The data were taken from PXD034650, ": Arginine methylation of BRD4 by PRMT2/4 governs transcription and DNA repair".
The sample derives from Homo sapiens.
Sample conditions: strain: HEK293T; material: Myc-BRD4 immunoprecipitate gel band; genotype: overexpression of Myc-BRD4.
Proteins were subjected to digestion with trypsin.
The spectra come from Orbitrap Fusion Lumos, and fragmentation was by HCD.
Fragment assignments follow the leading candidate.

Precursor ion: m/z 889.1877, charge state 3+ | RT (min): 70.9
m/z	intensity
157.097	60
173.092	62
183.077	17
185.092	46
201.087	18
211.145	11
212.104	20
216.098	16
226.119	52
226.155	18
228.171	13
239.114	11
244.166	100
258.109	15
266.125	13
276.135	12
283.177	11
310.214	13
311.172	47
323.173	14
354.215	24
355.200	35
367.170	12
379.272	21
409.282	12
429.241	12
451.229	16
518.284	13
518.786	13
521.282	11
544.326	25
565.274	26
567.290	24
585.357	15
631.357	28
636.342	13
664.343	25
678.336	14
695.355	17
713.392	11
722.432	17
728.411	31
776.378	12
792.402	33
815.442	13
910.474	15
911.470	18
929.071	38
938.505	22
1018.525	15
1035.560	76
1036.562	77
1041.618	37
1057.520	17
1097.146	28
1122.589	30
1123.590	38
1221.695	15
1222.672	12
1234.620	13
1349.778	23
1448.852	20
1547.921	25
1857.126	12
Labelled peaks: nothing assigned
Putative peptide: unassigned